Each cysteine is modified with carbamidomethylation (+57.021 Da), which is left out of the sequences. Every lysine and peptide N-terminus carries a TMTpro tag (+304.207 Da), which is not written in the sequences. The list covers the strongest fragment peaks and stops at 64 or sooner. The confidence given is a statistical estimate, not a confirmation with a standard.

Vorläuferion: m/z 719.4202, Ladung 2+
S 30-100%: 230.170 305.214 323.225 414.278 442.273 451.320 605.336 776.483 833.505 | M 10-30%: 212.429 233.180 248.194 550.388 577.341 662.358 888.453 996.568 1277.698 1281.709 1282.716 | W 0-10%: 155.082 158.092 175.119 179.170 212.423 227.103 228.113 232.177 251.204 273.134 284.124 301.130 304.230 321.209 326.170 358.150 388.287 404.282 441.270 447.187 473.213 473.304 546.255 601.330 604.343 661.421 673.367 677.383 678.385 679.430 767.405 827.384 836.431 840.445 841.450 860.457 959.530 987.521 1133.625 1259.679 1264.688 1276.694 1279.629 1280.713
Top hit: HYGPEVK
Match probability: 99%
Modified residues: only the fixed ones; Calculated monoisotopic mass: 1436.8273 Da; Cleavages seen: 6 of 6; Protein's organism: Rattus norvegicus; Precursor neutral mass: 1436.826 Da
Fragment matches: 442.273 is b(1) | 414.278 is a(1) | 451.320 is y(1) | 833.505 is y(5) | 776.483 is y(4) | 605.336 is b(2) | 305.214 is tag ion | 996.568 is y(6) | 550.388 is y(2) | 577.341 is a(2) | 662.358 is b(3) | 888.453 is b(5) | 987.521 is b(6) | 959.530 is a(6) | 284.124 is int GPE | 661.421 is y(3)-H2O | 860.457 is a(5) | 227.103 is int PE | 447.187 is int YGPE | 155.082 is int GP | 326.170 is int PEV | 679.430 is y(3)

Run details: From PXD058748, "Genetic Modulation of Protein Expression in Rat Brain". Sample species: Rattus norvegicus. Digestion of the proteins employed trypsin. Data were collected with HCD fragmentation on Orbitrap Fusion.